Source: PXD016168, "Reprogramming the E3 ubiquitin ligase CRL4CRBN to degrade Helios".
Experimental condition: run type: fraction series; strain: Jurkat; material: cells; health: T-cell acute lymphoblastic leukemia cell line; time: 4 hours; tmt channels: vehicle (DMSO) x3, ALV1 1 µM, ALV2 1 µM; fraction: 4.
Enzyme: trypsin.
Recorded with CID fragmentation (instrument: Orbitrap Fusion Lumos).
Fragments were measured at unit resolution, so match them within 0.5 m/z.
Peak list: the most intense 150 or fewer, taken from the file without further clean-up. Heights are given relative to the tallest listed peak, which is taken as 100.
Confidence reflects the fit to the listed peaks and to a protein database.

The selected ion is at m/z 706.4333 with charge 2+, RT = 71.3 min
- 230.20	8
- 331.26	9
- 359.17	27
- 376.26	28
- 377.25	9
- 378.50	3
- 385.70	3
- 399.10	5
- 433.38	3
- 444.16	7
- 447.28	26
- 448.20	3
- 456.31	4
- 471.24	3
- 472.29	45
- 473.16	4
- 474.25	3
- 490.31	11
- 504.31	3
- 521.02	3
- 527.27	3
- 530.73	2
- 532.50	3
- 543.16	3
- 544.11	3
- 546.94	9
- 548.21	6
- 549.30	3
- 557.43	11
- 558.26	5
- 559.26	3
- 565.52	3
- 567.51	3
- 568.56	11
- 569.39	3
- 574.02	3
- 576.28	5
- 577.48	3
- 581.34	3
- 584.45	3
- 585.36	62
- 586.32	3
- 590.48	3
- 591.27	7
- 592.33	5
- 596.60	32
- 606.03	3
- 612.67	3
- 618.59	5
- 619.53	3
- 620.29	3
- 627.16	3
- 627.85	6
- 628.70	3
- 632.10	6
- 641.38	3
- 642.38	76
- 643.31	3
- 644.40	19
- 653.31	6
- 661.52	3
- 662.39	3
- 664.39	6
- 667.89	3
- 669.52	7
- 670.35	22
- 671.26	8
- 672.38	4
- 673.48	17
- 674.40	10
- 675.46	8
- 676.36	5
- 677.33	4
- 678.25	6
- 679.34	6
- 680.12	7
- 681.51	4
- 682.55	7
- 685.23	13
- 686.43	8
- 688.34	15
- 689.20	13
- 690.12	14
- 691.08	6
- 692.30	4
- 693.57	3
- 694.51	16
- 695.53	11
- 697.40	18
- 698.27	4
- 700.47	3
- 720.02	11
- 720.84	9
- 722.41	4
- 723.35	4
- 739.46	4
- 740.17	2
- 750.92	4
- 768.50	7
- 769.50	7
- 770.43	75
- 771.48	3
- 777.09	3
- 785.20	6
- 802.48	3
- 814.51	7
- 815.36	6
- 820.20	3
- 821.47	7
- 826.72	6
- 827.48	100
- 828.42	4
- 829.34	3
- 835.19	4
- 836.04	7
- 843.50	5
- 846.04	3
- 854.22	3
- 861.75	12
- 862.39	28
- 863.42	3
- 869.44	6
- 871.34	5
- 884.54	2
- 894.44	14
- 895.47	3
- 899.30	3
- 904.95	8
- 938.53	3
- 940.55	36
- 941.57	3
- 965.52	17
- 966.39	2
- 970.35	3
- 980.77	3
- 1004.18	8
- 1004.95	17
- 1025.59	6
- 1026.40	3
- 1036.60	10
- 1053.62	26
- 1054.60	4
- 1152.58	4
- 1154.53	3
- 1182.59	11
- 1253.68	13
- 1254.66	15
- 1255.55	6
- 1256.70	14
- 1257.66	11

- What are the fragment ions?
  376.26 (y1); 447.28 (y2); 576.28 (y3); 673.48 (y4); 770.43 (y5); 827.48 (y6); 940.55 (y7); 1053.62 (y8); 359.17 (b1); 472.29 (b2); 585.36 (b3); 642.38 (b4); 739.46 (b5); 965.52 (b7); 1036.60 (b8); 331.26 (a1); 557.43 (a3); 697.40 (p-H2O^2); 377.25 (y1 13C); 448.20 (y2 13C); 473.16 (b2 13C); 586.32 (b3 13C); 643.31 (b4 13C); 674.40 (y4 13C); 771.48 (y5 13C); 828.42 (y6 13C); 941.57 (y7 13C); 966.39 (b7 13C); 1054.60 (y8 13C)

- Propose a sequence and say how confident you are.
  [+229.1629]-ELLGPPEAK[+229.1629] [very high]

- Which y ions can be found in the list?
  y1, y2, y3, y4, y5, y6, y7 and y8.

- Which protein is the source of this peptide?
  Kinesin-like protein KIF22 (KIF22, Q14807), residues 392 to 400.

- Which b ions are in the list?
  b1, b2, b3, b4, b5, b7 and b8.